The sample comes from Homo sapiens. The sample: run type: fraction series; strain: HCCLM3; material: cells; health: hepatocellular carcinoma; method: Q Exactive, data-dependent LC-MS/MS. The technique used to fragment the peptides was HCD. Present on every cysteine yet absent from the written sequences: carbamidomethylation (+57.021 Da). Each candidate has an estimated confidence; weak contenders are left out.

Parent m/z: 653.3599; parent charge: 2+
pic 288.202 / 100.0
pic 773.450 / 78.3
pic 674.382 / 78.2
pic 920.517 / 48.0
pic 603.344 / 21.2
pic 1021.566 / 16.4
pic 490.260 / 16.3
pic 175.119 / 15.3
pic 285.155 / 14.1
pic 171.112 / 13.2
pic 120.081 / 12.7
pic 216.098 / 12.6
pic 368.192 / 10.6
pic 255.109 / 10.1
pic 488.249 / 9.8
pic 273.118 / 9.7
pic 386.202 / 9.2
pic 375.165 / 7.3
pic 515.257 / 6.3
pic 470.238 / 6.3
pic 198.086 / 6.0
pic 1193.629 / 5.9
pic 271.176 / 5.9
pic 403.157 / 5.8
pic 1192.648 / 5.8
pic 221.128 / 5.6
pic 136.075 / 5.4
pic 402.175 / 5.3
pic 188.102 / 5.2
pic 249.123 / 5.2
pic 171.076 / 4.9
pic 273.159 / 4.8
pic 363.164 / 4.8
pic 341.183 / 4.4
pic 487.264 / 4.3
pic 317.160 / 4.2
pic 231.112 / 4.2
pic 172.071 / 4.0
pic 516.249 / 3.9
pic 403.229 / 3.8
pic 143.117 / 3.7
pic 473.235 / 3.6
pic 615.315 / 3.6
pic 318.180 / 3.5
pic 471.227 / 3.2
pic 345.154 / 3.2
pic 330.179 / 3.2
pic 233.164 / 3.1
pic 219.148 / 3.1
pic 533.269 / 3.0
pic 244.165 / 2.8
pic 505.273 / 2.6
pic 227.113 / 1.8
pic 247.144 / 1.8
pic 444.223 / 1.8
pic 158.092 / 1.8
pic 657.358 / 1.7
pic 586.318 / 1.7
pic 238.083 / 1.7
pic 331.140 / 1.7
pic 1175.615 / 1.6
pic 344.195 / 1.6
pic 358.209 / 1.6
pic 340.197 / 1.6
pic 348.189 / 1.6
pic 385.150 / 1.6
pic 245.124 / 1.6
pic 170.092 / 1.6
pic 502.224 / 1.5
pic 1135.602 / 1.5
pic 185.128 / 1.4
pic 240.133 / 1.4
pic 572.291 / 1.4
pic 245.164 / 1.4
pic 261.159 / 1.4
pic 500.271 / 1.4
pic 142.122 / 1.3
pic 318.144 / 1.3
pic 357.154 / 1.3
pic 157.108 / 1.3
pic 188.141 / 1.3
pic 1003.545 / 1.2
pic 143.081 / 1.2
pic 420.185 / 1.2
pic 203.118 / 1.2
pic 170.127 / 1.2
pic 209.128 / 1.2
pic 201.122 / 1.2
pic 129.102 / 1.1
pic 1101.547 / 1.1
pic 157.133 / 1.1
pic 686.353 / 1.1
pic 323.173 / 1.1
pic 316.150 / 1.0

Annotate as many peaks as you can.
120.08 -> imm(F); 143.12 -> a2; 157.11 -> y1-18; 157.13 -> internal-AL-28; 158.09 -> y1-17; 171.11 -> b2; 172.07 -> internal-GN; 175.12 -> y1; 185.13 -> internal-AL; 188.10 -> internal-NT-28; 198.09 -> internal-NT-18; 201.12 -> internal-LS; 216.10 -> internal-NT; 219.15 -> internal-FV-28; 221.13 -> internal-TF-28; 231.11 -> internal-TF-18; 247.14 -> internal-FV; 249.12 -> internal-TF; 255.11 -> internal-GNT-18; 271.18 -> y2-17; 273.12 -> internal-GNT; 285.16 -> b3; 288.20 -> y2; 316.15 -> internal-LSD; 318.18 -> internal-FVA; 330.18 -> internal-TFV-18; 345.15 -> internal-NTF-18; 348.19 -> internal-TFV; 358.21 -> a4; 363.16 -> internal-NTF; 368.19 -> b4-18; 386.20 -> b4; 403.23 -> y3; 420.19 -> internal-GNTF; 473.24 -> y4-17; 490.26 -> y4; 505.27 -> a5; 515.26 -> b5-18; 516.25 -> b5-17; 533.27 -> b5; 586.32 -> y5-17; 603.34 -> y5; 615.32 -> b6-17; 657.36 -> y6-17; 674.38 -> y6; 686.35 -> b7-17; 773.45 -> y7; 920.52 -> y8; 1021.57 -> y9; 1135.60 -> y10

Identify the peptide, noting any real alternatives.
LGNTFVALSDLR
Certainty: 0.99
Other possibilities: none in contention

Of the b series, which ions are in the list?
b2, b3, b4 and b5.

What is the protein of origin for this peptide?
Large proline-rich protein BAG6 (BAG6, P46379), residues 333 to 344.

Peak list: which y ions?
y1, y2, y3, y4, y5, y6, y7, y8, y9 and y10.